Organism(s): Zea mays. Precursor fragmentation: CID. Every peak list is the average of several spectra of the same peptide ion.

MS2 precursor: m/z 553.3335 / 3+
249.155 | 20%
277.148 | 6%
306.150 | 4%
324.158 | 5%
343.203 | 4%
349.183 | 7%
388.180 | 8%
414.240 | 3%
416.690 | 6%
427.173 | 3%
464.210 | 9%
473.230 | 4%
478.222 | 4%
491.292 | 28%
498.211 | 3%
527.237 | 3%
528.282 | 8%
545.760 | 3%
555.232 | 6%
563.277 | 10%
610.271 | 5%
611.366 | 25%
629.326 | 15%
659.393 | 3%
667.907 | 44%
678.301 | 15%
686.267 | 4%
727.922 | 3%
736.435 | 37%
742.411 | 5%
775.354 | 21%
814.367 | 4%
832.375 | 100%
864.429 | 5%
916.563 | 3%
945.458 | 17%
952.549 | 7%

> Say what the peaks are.
y3 at 343.203 | y4 at 414.240 | y5 at 528.282 | y6 at 629.326 | y7 at 742.411 | y9 at 952.549 | y11++ at 611.366 | y12++ at 667.907 | y13++ at 736.435 | y13+++ at 491.292 | b3 at 324.158 | b8 at 916.563 | y12-NH3++ at 659.393 | y13-NH3++ at 727.922 | b3-H2O at 306.150

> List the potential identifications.
1. SVHLLRPIITNAAPR: firm